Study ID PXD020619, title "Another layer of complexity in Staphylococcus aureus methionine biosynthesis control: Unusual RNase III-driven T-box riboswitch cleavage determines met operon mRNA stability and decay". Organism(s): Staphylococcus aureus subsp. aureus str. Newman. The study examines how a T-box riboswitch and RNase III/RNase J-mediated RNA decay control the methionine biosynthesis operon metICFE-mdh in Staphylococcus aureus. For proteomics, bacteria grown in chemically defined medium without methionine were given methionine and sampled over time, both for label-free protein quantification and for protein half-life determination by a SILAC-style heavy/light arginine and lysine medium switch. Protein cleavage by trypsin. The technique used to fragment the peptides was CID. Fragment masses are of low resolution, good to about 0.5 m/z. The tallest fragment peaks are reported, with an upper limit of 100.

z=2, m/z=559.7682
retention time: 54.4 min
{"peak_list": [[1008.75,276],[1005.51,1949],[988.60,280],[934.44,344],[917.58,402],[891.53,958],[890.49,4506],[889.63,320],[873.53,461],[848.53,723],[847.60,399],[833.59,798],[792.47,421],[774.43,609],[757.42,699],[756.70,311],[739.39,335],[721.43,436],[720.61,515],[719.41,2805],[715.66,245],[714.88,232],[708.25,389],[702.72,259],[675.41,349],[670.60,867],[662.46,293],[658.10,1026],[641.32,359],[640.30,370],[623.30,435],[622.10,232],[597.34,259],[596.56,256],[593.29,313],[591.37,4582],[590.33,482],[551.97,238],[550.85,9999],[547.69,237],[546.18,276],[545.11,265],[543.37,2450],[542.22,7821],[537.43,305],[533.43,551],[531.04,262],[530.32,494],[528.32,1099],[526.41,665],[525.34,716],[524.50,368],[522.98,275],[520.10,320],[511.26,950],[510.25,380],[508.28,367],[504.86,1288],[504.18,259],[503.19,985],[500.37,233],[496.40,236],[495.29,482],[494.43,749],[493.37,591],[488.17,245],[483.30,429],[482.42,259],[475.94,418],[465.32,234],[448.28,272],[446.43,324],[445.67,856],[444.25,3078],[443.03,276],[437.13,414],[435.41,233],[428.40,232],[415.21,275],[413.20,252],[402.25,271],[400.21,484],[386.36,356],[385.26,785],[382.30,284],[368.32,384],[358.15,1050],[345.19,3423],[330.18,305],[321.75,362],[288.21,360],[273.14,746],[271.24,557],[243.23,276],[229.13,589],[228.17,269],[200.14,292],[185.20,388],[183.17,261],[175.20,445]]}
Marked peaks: 185.20 = y1, 345.19 = y2, 444.25 = y3, 591.37 = y4, 719.41 = y5, 890.49 = y7, 445.67 = y7^2, 1005.51 = y8, 503.19 = y8^2, 229.13 = b2, 400.21 = b4, 528.32 = b5, 675.41 = b6, 774.43 = b7, 934.44 = b8, 382.30 = b4-H2O, 510.25 = b5-H2O, 511.26 = b5-NH3, 757.42 = b7-NH3, 550.85 = precursor-H2O^2, 720.61 = y5 iso1, 891.53 = y7 iso1
Interpretation: IDGNQFVC(+57.02)R(+10.01) (very high)
Chemical formula: C40[13C]6H73N11[15N]4O15S | Calculated monoisotopic mass: 1117.5214 Da | Precursor error: +0.4 ppm | Share of listed intensity explained: 49% | Bond coverage: 7 of 8 | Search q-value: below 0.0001 | Protein match: Uncharacterized protein (NWMN_0191, A0A0H3K6H8) | Location: 52-60 | Species: Staphylococcus aureus | Precursor neutral mass: 1117.522 Da